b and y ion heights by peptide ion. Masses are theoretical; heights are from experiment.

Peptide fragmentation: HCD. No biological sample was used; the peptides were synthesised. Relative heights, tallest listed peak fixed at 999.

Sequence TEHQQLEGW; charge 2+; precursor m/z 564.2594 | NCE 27
205.097 619 y1
231.098 10 b2
262.119 999 y2
312.640 20 b5^2+
368.156 60 b3
369.182 20 b6^2+
391.161 60 y3
433.704 20 b7^2+
462.215 40 b8^2+
496.215 130 b4
504.245 40 y4
624.274 340 b5
632.304 10 y5
737.358 440 b6
866.400 839 b7
897.421 20 y7
923.422 430 b8

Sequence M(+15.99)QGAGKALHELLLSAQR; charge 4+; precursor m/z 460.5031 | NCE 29
175.119 60 y1
231.127 30 y4^2+
276.101 60 b2
287.669 20 y5^2+
303.178 90 y2
333.123 20 b3
347.171 40 b10^3+
374.215 170 y3
384.866 40 b11^3+
404.160 20 b4
455.732 40 b9^2+
460.277 90 y12^3+
461.247 999 y4
520.253 200 b10^2+
521.970 10 y15^3+
574.331 210 y5
576.795 310 b11^2+
633.337 160 b12^2+
687.415 60 y6
689.879 10 b13^2+
800.499 10 y7

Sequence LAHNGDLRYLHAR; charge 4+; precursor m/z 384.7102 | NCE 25
175.119 100 y1
185.128 40 b2
192.111 40 y3^2+
246.156 140 y2
310.187 999 y7^3+
322.187 60 b3
367.537 20 y9^3+
383.215 90 y3
408.235 20 y6^2+
451.237 410 y11^3+
464.777 460 y7^2+
474.916 220 y12^3+
520.767 50 b9^2+
522.291 10 y8^2+
550.802 80 y9^2+
577.309 20 b10^2+
607.823 280 y10^2+
608.279 100 b6
659.362 20 y5
676.353 10 y11^2+

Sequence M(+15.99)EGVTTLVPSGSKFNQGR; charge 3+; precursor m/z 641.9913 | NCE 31
175.119 40 y1
277.085 290 b2
334.107 190 b3
418.722 20 y7^2+
433.175 80 b4
447.233 20 y8^2+
474.242 30 y4
490.749 60 y9^2+
534.223 40 b5
539.275 979 y10^2+
588.810 190 y11^2+
621.310 130 y5
645.352 70 y12^2+
695.875 140 y13^2+
746.399 270 y14^2+
748.355 30 b7
749.405 30 y6
795.934 40 y15^2+
824.444 130 y16^2+
888.966 30 y17^2+
893.459 60 y8
980.491 90 y9
1077.544 999 y10
1176.612 80 y11
1289.696 20 y12

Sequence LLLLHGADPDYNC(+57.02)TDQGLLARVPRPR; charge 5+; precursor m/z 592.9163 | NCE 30
175.119 233 y1
227.175 966 b2
272.172 155 y2
340.259 100 b3
421.598 644 y11^3+
426.270 55 y7^2+
459.941 222 y12^3+
482.812 78 y8^2+
493.623 377 y13^3+
523.287 89 b10^2+
546.967 810 y14^3+
567.865 377 y10^2+
584.981 633 y15^3+
631.894 943 y11^2+
639.336 611 y16^3+
677.678 233 y17^3+
689.407 733 y12^2+
710.029 999 y18^3+
739.931 833 y13^2+
791.057 233 y21^3+
819.946 655 y14^2+
833.488 577 b8
876.968 344 y15^2+
958.500 200 y16^2+
1045.568 422 b10

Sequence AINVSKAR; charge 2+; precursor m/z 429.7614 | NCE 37
175.119 310 y1
185.128 190 b2
246.156 60 y2
280.679 20 y5^2+
299.171 120 b3
337.701 50 y6^2+
374.251 80 y3
461.283 619 y4
560.352 320 y5
674.394 999 y6
787.478 20 y7

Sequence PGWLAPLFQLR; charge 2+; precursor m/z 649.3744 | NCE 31
155.081 70 b2
175.119 30 y1
341.161 380 b3
387.237 20 y6^2+
416.262 20 y3
422.756 10 y7^2+
454.245 180 b4
525.282 170 b5
563.330 30 y4
676.414 20 y5
773.467 999 y6
844.504 589 y7
957.588 280 y8
1143.667 60 y9
1200.689 110 y10

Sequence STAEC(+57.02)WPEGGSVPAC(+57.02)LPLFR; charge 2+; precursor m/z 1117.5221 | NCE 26
175.119 70 y1
322.187 50 y2
389.167 60 b4
532.324 300 y4
549.197 110 b5
645.408 70 y5
735.277 190 b6
750.387 130 y14^2+
805.439 50 y6
843.427 130 y15^2+
876.476 30 y7
973.529 829 y8
1018.393 20 b9
1072.597 60 y9
1159.629 60 y10
1216.651 80 y11
1261.515 40 b12
1273.672 180 y12
1402.715 60 y13
1499.767 999 y14
1685.847 50 y15

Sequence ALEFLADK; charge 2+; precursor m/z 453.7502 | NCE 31
147.113 160 y1
185.128 529 b2
223.634 20 y4^2+
262.140 400 y2
314.171 70 b3
333.177 609 y3
446.261 350 y4
461.239 30 b4
593.329 549 y5
722.372 999 y6
835.456 90 y7

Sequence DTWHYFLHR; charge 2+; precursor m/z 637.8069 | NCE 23
175.119 659 y1
312.178 190 y2
425.262 270 y3
436.730 999 y6^2+
529.770 849 y7^2+
540.220 470 b4
572.330 539 y4
580.293 649 y8^2+
703.283 290 b5
735.394 959 y5
850.352 220 b6
872.453 729 y6
963.436 230 b7
1100.495 280 b8

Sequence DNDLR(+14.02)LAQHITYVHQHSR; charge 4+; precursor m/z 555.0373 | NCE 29
175.119 130 y1
200.109 60 y3^2+
230.077 130 b2
255.137 190 y6^3+
262.151 170 y2
264.138 40 y4^2+
332.667 210 y5^2+
345.104 70 b3
382.202 110 y6^2+
399.210 440 y3
406.717 40 b7^2+
426.555 509 y10^3+
463.733 150 y7^2+
492.920 40 y12^3+
514.257 999 y8^2+
527.268 619 y4
530.615 110 y13^3+
539.275 500 b9^2+
564.294 200 b14^3+
570.799 839 y9^2+
587.320 120 y14^3+
595.817 230 b10^2+
606.980 50 b15^3+
625.015 170 y15^3+
628.305 50 b5
639.329 619 y10^2+
646.341 240 b11^2+
663.357 450 y16^3+
664.327 310 y5
701.372 759 y17^3+
703.358 110 y11^2+
727.873 250 b12^2+
741.389 60 b6
763.396 170 y6
777.407 320 b13^2+
812.426 260 b7
845.937 150 b14^2+
926.459 60 y7
940.485 599 b8
1027.507 210 y8
1077.544 50 b9

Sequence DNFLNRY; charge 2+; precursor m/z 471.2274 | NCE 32
182.081 70 y1
230.077 579 b2
338.182 100 y2
356.692 10 y5^2+
377.146 70 b3
452.225 999 y3
565.309 819 y4
712.378 599 y5

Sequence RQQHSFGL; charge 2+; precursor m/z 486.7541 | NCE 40
132.102 150 y1
189.123 190 y2
275.646 999 b4^2+
285.167 180 b2
319.162 879 b5^2+
336.192 40 y3
392.696 50 b6^2+
413.226 929 b3
421.207 140 b7^2+
550.284 470 b4
637.316 230 b5
784.385 20 b6
841.406 50 b7